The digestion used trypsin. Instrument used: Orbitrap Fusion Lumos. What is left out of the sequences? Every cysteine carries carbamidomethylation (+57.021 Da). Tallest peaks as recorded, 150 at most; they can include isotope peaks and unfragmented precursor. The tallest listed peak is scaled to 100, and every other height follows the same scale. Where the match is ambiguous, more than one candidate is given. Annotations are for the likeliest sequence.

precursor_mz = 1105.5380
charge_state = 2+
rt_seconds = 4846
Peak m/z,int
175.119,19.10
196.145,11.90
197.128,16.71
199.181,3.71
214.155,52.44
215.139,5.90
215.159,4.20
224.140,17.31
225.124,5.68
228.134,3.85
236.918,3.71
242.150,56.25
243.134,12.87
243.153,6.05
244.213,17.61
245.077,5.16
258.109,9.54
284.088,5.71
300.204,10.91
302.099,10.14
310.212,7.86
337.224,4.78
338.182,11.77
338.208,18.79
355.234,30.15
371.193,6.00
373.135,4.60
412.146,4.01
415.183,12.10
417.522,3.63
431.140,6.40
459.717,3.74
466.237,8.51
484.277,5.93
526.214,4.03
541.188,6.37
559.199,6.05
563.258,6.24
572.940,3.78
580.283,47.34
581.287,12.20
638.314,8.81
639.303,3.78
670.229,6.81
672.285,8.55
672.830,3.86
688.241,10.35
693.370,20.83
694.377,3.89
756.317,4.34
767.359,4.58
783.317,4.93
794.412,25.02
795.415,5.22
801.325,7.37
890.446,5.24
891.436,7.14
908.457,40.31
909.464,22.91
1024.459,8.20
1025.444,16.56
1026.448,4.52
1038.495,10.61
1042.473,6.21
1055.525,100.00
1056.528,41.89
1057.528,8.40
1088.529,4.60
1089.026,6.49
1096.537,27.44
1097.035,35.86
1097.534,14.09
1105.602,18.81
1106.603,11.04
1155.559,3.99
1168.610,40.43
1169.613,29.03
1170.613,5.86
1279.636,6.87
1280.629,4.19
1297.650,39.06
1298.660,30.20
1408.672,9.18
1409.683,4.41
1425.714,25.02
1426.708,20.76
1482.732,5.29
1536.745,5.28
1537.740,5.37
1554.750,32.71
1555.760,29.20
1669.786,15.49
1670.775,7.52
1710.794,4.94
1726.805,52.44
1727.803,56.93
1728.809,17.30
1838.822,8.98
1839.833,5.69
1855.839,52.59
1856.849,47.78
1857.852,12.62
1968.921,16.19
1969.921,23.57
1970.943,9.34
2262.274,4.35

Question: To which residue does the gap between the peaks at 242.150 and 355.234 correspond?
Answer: Gap: 113.084 | Match: leucine or isoleucine (L/I) | Residue mass: 113.084

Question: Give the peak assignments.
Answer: 175.119 y(1) +R, 338.182 y(2) +Y, 466.237 y(3) +Q, 580.283 y(4) +N, 693.370 y(5) +I, 794.412 y(6) +T, 908.457 y(7) +N, 1055.525 y(8) +F, 1168.610 y(9) +I, 1297.650 y(10) +E, 1425.714 y(11) +Q, 1554.750 y(12) +E, 1669.786 y(13) +D, 1726.805 y(14) +G, 1855.839 y(15) +E, 1968.921 y(16) +I, 242.150 b(2) +QL, 355.234 b(3) +I, 484.277 b(4) +E, 1042.473 b(9), 1155.559 b(10) +I, 563.258 y(4)-17, 890.446 y(7)-18, 891.436 y(7)-17, 1038.495 y(8)-17, 1279.636 y(10)-18, 1408.672 y(11)-17, 1536.745 y(12)-18, 1838.822 y(15)-17, 224.140 b(2)-18, 225.124 b(2)-17, 337.224 b(3)-18, 338.208 b(3)-17, 638.314 b(6)-18, 639.303 b(6)-17, 767.359 b(7)-18, 1024.459 b(9)-18, 1025.444 b(9)-17, 214.155 a(2), 1096.537 parent-18^2, 197.128 internal TI-18, 215.139 internal TI, 228.134 internal IN, 243.134 internal IE, 245.077 internal DE, 258.109 internal EQ, 284.088 internal EGD-18, 302.099 internal EGD, 371.193 internal QEI, 373.135 internal DEQ, 415.183 internal IEGD, 431.140 internal EGDE, 215.159 a(2)+i, 243.153 b(2)+i, 581.287 y(4)+i, 694.377 y(5)+i, 795.415 y(6)+i, 909.464 y(7)+i, 1026.448 b(9)-17+i, 1056.528 y(8)+i, 1057.528 y(8)+2i, 1097.035 parent-18^2+i, 1097.534 parent-18^2+2i, 1169.613 y(9)+i, 1170.613 y(9)+2i, 1280.629 y(10)-18+i, 1298.660 y(10)+i, 1409.683 y(11)-17+i, 1426.708 y(11)+i, 1537.740 y(12)-18+i, 1555.760 y(12)+i, 1670.775 y(13)+i, 1727.803 y(14)+i, 1728.809 y(14)+2i, 1839.833 y(15)-17+i, 1856.849 y(15)+i, 1857.852 y(15)+2i, 1969.921 y(16)+i

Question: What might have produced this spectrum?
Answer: QLIEGDEQEIFNTINQYR
Match confidence: 99%

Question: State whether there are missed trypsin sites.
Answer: No.

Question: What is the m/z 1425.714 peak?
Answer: m/z 1425.714 is y(11): the last 11 residues (QEIFNTINQYR), charge 1+.